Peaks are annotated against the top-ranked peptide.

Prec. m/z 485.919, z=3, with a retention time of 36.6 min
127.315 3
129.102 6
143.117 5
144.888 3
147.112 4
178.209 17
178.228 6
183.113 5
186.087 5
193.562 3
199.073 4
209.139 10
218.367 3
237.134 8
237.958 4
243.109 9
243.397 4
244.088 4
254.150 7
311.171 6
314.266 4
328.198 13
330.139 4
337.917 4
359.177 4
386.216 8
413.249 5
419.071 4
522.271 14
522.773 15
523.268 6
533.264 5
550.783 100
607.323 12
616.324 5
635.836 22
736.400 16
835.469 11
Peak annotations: y4 (386.216) | y12++ (522.271) | y13++ (550.783) | y14++ (607.323) | y15++ (635.836) | b3 (186.087) | b4 (243.109) | b8-H2O (523.268) | y12++ 13C (522.773)
Plausible peptides: {"GGAGLGAGSGGATRPGGR": 0.90}
Modifications: none
Chemical formula: C57H98N24O21
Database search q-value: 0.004
Source protein: Induced myeloid leukemia cell differentiation protein Mcl-1 (MCL1, Q07820)
Species: Homo sapiens
Neutral mass: 1454.735 Da
Specificity: one end was not made by the enzyme
Order not shown by the fragments: G1-A3, A7-R14, P15-R18

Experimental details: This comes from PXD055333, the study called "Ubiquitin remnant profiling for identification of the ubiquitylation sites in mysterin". The sample under study is from Homo sapiens. Sample details: strain: HEK293T; material: cells; genotype: mysterin ATPase mutant (K2426A/K2775A) overexpression; extract: K-ε-GG ubiquitin remnant peptide enrichment. The enzyme used for digestion was trypsin. Fragment spectra were generated by HCD and measured on Orbitrap Fusion Lumos.